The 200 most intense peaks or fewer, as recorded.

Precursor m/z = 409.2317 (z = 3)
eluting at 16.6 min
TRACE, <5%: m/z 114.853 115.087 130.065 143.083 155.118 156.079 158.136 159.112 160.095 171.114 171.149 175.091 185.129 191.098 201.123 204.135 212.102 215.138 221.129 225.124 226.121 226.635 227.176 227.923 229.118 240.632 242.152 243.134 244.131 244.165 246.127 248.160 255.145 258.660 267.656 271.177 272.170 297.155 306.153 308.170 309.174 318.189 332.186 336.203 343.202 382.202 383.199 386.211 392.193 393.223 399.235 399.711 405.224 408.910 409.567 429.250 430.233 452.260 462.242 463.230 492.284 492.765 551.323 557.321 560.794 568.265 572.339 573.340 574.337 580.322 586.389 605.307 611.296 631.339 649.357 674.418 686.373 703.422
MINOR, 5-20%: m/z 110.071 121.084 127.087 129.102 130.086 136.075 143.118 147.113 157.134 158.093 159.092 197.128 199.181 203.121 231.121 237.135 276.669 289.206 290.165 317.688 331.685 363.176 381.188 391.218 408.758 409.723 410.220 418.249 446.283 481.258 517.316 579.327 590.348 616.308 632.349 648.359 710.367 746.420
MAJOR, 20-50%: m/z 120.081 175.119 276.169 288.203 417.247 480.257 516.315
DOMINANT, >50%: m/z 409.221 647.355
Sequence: DKHVVMVEIR (90%)
Formula: C53H92N16O15S
Backbone bonds with an ion: 8 of 9
Measured neutral mass: 1224.673 Da
Assigned peaks:
m/z 647.355: y5
m/z 516.315: y4
m/z 288.203: y2
m/z 417.247: y3
m/z 175.119: y1
m/z 480.257: b4
m/z 110.071: H immonium
m/z 648.359: y5 M+1
m/z 381.188: b3
m/z 579.327: b5
m/z 363.176: b3-H2O
m/z 517.316: y4 M+1
m/z 481.258: b4 M+1
m/z 290.165: b5^2+
m/z 710.367: b6
m/z 289.206: y2 M+1
m/z 746.420: y6
m/z 158.093: y1-NH3
m/z 237.135: int(HV)
m/z 418.249: y3 M+1
m/z 452.260: a4
m/z 201.123: int(VE-CO)
m/z 215.138: int(EI-CO)
m/z 399.235: y3-H2O
m/z 336.203: int(HVV)
m/z 271.177: y2-NH3
m/z 244.131: b2
m/z 462.242: b4-H2O
m/z 649.357: y5 M+2
m/z 240.632: b4^2+
m/z 226.121: b2-H2O
m/z 229.118: int(VE)
m/z 225.124: int(EI-H2O)
m/z 405.224: b7^2+
m/z 258.660: y4^2+
m/z 191.098: b3^2+
m/z 463.230: b4-NH3
m/z 243.134: int(EI)

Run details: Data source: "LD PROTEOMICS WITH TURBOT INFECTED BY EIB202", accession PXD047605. The sample is from Scophthalmus maximus. Experimental condition: material: liver lipid droplets; time: 48 hours post-injection; treatment: PBS injection (control). The digest was prepared with trypsin. Run on Q Exactive HF, fragmented with HCD.